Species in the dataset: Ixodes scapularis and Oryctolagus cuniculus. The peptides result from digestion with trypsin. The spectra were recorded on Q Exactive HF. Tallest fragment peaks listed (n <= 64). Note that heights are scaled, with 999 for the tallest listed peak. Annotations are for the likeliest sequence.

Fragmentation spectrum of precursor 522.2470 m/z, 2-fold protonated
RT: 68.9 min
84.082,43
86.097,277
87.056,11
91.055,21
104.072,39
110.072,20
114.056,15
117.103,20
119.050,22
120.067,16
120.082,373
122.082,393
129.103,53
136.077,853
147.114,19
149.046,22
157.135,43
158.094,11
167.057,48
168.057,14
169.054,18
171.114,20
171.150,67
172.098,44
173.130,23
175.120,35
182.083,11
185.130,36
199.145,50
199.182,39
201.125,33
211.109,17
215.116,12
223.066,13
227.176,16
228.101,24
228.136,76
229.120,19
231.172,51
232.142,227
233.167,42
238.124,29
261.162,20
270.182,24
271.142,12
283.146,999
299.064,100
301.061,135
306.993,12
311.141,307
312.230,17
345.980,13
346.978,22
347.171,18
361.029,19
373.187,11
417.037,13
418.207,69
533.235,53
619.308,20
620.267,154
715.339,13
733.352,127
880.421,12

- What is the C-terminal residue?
  Arginine (R).

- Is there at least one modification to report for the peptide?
  No, there is none to report.

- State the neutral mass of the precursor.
  1042.479 Da, where the mass equals 2 times (m/z − 1.00728).

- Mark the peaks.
  a2: 283.146
imm Y: 136.077
imm F: 120.082
b2: 311.141
imm L/I: 86.097
y2: 232.142
y6: 620.267
y7: 733.352
y4: 418.207
y5: 533.235
int(FL-CO): 233.167
y1: 175.120
int(LS): 201.125
int(LS-CO): 173.130
int(FL): 261.162
y3: 347.171
y7-H2O: 715.339
y2-NH3: 215.116
y8: 880.421
y1-NH3: 158.094

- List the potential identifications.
  YFLSDADGR (confidence 0.99)

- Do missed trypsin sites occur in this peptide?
  Zero.